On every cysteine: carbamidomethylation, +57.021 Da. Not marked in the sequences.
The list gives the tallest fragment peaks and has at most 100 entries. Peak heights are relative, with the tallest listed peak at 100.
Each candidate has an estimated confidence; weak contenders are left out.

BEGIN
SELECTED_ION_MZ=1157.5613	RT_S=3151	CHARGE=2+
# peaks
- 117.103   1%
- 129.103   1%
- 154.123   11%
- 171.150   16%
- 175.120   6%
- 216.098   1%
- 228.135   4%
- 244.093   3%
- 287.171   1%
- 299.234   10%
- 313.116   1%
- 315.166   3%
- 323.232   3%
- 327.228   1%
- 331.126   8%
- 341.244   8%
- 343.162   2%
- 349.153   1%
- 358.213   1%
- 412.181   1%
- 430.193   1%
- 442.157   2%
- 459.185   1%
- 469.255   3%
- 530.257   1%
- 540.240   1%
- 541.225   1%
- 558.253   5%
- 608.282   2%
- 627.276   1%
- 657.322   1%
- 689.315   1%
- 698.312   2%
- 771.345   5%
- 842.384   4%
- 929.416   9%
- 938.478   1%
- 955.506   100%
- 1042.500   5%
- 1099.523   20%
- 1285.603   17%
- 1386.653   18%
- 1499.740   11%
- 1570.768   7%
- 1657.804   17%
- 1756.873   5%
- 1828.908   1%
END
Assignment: VQDSGAVSALTWGLSAYTCATR
Confidence in the match: 99%
Alternative assignments: -
Modifications: only the fixed ones
Elemental formula: C99H156N28O34S
Calculated mass: 2313.1059 Da
Mass error: +0.9 ppm
Cleavages seen: 16 of 21
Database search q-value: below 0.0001
Measured neutral mass: 2313.108 Da
Residues whose order the peaks leave open: V1-Q2, G5-A6, T18-T21
Annotation: 1099.523 y10 | 1386.653 y12 | 1657.804 y15 | 1285.603 y11 | 1499.740 y13 | 929.416 y8 | 331.126 internal QDS | 1570.768 y14 | 175.120 y1 | 1756.873 y16 | 558.253 b6 | 771.345 y6 | 1042.500 y9 | 842.384 y7 | 228.135 b2 | 315.166 a3 | 244.093 internal QD | 608.282 y5 | 343.162 b3 | 430.193 b4 | 216.098 internal SGA | 540.240 b6-H2O | 657.322 b7 | 530.257 a6 | 313.116 internal QDS-H2O | 412.181 b4-H2O | 541.225 b6-NH3

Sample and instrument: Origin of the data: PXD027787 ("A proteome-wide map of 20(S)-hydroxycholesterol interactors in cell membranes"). This sample is of Mus musculus origin. Conditions of this sample: strain: NIH3T3; material: cell lysate; extract: biotinylated 20(S)-hydroxycholesterol probe pulldown. Proteins were cut into peptides with trypsin. The method of fragmentation was HCD.